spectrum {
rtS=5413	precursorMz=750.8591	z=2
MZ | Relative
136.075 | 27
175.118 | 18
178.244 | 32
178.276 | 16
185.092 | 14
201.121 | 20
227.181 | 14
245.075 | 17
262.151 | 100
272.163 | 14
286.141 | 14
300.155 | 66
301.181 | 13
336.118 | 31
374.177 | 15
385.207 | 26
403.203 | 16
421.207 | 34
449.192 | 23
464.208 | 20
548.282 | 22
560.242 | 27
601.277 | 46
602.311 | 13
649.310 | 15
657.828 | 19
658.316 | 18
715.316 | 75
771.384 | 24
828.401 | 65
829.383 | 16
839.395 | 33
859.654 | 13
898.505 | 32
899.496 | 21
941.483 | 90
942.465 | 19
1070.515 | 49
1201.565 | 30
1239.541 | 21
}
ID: ADIMELLNHSDSR (confidence 0.99)
Chemical formula: C61H101N19O23S
Share of listed intensity explained: 55%
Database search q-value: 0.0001
Measured neutral mass: 1499.704 Da
Stretches of unproven order: A1-D2, S10-D11
Assigned peaks: 262.15 is y2 | 941.48 is y8 | 715.32 is y6 | 300.16 is b3 | 828.40 is y7 | 1070.52 is y9 | 601.28 is y5 | 1201.57 is y10 | 560.24 is b5 | 464.21 is y4 | 657.83 is y11++ | 175.12 is y1 | 374.18 is int IME | 649.31 is y11-NH3++ | 272.16 is a3

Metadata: The sample: organism: Saccharomyces cerevisiae. Proteolytic enzyme: trypsin. Fragmentation by HCD.